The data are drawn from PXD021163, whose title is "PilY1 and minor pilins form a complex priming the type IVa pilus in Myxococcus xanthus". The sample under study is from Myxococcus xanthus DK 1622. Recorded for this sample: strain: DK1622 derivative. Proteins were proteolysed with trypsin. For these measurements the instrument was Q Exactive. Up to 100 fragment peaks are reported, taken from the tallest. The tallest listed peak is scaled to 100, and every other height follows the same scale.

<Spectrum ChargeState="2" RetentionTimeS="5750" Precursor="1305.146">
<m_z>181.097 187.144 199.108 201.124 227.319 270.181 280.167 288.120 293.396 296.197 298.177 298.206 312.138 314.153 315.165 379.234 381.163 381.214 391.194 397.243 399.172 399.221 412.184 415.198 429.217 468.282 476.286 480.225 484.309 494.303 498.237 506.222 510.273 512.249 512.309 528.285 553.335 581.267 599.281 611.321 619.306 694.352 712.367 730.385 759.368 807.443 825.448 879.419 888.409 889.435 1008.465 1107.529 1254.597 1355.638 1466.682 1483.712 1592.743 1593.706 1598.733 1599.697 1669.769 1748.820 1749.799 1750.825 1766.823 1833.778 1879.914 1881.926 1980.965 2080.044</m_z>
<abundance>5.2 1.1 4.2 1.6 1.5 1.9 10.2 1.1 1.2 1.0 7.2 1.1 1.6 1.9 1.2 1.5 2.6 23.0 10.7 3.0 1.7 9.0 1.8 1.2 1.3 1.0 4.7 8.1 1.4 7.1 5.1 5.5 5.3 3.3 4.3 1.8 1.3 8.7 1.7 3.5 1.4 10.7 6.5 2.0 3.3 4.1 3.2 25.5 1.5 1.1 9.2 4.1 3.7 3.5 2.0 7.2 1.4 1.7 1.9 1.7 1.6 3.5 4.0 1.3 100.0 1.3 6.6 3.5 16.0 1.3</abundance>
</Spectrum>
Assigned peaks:
  391.194 y3
  506.222 y4
  619.306 y5
  879.419 y7
  1008.465 y8
  1107.529 y9
  1254.597 y10
  1355.638 y11
  1483.712 y12
  1598.733 y13
  1669.769 y14
  1766.823 y15
  1879.914 y16
  1980.965 y17
  2080.044 y18
  201.124 b2
  429.217 b4
  730.385 b7
  1466.682 y12-NH3
  1748.820 y15-H2O
  1749.799 y15-NH3
  314.153 b3-H2O
  512.249 b5-H2O
  611.321 b6-H2O
  712.367 b7-H2O
  825.448 b8-H2O
  181.097 int(PT-H2O)
  199.108 int(PT)
  280.167 int(PTV-H2O)
  298.177 int(PTV)
  399.221 int(PTVT)
  412.184 int(PADQ)
  512.309 int(PTVTI)
Rank 1: ISMPTVTIPADQTFVEPYIDTDR (confidence 99%)
Chemical formula: C116H181N27O39S; Explained intensity: 69%; Protein: Uncharacterized protein (MXAN_1372, Q1DCJ4); Position in protein: 204-226; Organism: Myxococcus xanthus